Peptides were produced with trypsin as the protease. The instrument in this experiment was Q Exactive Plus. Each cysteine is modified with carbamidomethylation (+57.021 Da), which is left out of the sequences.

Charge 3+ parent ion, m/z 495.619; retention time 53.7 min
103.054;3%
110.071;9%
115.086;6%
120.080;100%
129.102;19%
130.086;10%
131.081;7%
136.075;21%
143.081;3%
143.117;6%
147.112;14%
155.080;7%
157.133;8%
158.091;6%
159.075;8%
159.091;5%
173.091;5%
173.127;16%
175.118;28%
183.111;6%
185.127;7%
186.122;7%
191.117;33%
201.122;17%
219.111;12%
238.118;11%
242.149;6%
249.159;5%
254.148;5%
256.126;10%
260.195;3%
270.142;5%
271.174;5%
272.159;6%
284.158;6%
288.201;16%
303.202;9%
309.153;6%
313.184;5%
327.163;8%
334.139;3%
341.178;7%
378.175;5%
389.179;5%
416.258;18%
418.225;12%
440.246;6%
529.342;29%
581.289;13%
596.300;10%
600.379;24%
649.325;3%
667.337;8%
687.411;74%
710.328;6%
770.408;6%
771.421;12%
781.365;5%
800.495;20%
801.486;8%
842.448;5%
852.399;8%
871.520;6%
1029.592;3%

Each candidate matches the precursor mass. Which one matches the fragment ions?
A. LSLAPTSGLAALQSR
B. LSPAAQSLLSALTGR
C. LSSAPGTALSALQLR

C; LSSAPGTALSALQLR. Matched b and y ion counts: 2 for A, 3 for B and 9 for C.

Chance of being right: 99%
Ion assignments:
ion	m/z
y1	175.12
y2	288.20
y3	416.26
y4	529.34
y5	600.38
y6	687.41
y7	800.50
y10	1029.59
b2	201.12
y1-NH3	158.09
y2-NH3	271.17
b2-H2O	183.11
b3-H2O	270.14
b4-H2O	341.18
b7-H2O	596.30
b8-H2O	667.34
a2	173.13
internal SAP-H2O	238.12
internal ALS-H2O	254.15
internal SAP	256.13
internal ALS	272.16
internal ALQ	313.18
internal APGT	327.16
internal PGTAL	440.25